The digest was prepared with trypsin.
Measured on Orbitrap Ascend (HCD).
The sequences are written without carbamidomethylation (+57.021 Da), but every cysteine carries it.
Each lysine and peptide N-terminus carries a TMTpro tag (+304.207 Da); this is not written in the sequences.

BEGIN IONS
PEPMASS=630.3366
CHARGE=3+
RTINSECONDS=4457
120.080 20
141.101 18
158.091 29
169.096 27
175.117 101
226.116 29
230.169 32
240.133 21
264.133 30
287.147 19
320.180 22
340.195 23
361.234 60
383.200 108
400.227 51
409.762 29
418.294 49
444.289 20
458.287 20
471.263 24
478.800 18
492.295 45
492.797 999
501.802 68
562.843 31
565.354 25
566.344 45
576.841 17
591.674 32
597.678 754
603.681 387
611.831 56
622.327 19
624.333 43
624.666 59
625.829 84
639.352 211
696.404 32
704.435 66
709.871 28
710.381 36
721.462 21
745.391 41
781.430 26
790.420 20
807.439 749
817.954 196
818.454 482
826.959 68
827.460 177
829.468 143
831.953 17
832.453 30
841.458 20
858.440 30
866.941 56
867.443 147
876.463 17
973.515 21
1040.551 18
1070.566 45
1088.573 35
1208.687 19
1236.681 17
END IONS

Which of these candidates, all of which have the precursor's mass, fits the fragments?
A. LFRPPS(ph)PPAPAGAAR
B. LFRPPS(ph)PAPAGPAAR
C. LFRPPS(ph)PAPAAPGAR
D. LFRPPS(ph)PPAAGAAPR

C fits best.

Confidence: 0.99
Explained peaks: b6-H3PO4²⁺ 492.797, precursor-H3PO4³⁺ 597.678, y9 807.439, y7 639.352, y4-NH3 383.200, y1 175.117, b8²⁺ 625.829, b3-NH3 704.435, b3²⁺ 361.234, precursor-NH3³⁺ 624.666, y4 400.227, b1 418.294, y12-H3PO4 1070.566, precursor-H2O³⁺ 624.333, b11²⁺ 745.391, y8 710.381, b11-H3PO4²⁺ 696.404, int. APG 226.116, y1-NH3 158.091, b4²⁺ 409.762, b10²⁺ 709.871, int. PA 169.096, y5 471.263, y7²⁺ 320.180, b3 721.462, int. APA 240.133, y11-H3PO4 973.515, b5²⁺ 458.287, y9-NH3 790.420, imm. F 120.080, y7-NH3 622.327, int. PA-CO 141.101, b8-H3PO4²⁺ 576.841, y10-H3PO4 876.463